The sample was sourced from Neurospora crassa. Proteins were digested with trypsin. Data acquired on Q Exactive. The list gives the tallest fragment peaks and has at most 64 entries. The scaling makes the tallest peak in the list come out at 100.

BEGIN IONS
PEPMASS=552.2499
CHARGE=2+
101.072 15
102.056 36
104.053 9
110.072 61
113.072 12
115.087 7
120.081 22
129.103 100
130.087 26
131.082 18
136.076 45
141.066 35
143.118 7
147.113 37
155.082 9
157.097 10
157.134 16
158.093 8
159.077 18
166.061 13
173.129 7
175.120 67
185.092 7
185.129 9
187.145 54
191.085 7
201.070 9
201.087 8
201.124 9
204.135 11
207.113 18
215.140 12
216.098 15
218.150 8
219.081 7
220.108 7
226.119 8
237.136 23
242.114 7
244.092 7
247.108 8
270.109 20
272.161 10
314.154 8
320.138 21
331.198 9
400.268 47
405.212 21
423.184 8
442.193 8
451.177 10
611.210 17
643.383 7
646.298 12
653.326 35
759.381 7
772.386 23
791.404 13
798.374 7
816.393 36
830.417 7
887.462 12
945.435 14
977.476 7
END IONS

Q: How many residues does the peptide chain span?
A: Peptide length = 9 residues.

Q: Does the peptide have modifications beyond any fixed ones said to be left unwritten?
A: No, there is none to report.

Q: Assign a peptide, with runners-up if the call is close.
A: GTEYTFTER (prob. 90%)

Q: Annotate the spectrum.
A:
y1	175.120
imm Y	136.076
imm E	102.056
y6	816.393
y5	653.326
b2-H2O	141.066
imm F	120.081
y3	405.212
b3-H2O	270.109
b2	159.077
a2	131.082
y7	945.435
y1-NH3	158.093
y6-H2O	798.374